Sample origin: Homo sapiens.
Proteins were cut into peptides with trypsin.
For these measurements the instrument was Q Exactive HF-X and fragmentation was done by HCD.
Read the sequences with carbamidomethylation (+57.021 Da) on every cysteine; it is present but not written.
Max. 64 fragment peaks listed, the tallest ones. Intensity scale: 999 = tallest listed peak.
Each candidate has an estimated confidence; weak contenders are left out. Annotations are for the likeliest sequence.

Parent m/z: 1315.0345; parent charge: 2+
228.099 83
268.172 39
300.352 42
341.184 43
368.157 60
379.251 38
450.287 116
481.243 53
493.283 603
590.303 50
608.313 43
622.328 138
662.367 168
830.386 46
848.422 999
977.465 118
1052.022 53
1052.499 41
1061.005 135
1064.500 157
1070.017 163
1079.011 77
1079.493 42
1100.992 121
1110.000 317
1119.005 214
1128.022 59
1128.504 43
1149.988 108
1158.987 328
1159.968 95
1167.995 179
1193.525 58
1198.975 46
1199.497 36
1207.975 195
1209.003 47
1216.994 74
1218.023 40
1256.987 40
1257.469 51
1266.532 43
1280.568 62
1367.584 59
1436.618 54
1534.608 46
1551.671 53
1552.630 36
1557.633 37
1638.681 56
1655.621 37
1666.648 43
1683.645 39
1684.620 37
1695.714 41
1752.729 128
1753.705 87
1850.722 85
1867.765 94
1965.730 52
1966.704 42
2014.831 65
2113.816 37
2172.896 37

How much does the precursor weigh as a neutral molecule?
2628.054 Da, which is the difference m/z − 1.00728 multiplied by 2.

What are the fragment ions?
y2+ = 268.172 | y4+ = 493.283 | y5+ = 622.328 | y7+ = 848.422 | y8+ = 977.465 | y9+ = 1064.500 | y10+ = 1193.525 | y11+ = 1280.568 | y12+ = 1367.584 | y13+ = 1534.608 | y17+ = 1850.722 | y18+ = 1965.730 | y13-H3PO4+ = 1436.618 | y14-H3PO4+ = 1551.671 | y15-H3PO4+ = 1638.681 | y16-H3PO4+ = 1695.714 | y17-H3PO4+ = 1752.729 | y18-H3PO4+ = 1867.765 | y19-H3PO4+ = 2014.831 | y21-H3PO4+ = 2172.896 | b3-H2O+ = 228.099 | b4-H2O+ = 341.184 | b18-H3PO4+ = 1683.645

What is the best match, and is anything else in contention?
GSTISAFDGGSDS(ph)SSESEPEEPQSR(+6)
Assignment confidence: 0.85
Also possible: GSTISAFDGGSDSS(ph)SESEPEEPQSR(+6) (0.15)